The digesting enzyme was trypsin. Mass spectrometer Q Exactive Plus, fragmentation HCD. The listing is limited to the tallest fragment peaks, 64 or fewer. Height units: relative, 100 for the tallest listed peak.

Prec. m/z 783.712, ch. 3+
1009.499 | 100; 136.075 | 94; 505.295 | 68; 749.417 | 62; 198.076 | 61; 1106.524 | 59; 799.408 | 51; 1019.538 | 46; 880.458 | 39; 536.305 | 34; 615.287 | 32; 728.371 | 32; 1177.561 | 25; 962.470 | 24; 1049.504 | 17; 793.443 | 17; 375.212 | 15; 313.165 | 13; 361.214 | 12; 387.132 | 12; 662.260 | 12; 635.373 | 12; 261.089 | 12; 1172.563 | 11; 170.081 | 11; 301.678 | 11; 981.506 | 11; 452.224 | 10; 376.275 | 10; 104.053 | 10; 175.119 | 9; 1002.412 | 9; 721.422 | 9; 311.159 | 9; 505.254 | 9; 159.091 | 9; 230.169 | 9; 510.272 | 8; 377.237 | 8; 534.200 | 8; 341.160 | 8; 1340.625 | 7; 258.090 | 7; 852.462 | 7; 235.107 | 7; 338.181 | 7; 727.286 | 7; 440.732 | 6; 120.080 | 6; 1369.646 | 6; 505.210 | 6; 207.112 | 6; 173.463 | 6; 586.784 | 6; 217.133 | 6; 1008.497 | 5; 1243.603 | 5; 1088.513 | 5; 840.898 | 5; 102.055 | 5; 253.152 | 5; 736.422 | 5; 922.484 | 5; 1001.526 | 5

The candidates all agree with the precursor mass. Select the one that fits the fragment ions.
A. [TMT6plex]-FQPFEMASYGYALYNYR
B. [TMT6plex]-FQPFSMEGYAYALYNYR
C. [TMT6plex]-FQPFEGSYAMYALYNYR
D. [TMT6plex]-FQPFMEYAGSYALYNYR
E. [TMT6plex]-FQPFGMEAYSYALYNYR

Selected: D, [TMT6plex]-FQPFMEYAGSYALYNYR. Tally of matched b and y ions: 12 for A, 10 for B, 10 for C, 18 for D and 11 for E.

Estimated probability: 99%
Peak assignments: [(102.055, "immonium E"), (104.053, "immonium M"), (120.080, "immonium F"), (136.075, "immonium Y"), (175.119, "y1"), (207.112, "int. YA-CO"), (230.169, "intact tag"), (235.107, "int. YA"), (261.089, "int. ME"), (338.181, "y2"), (377.237, "b1"), (452.224, "y3"), (505.210, "int. PFME"), (505.295, "b2"), (615.287, "y4"), (721.422, "a4"), (728.371, "y5"), (749.417, "b4"), (799.408, "y6"), (852.462, "a5"), (880.458, "b5"), (962.470, "y7"), (981.506, "a6"), (1009.499, "b6"), (1049.504, "y8"), (1088.513, "y9-H2O"), (1106.524, "y9"), (1172.563, "b7"), (1177.561, "y10"), (1243.603, "b8"), (1340.625, "y11"), (1369.646, "b10-H2O")]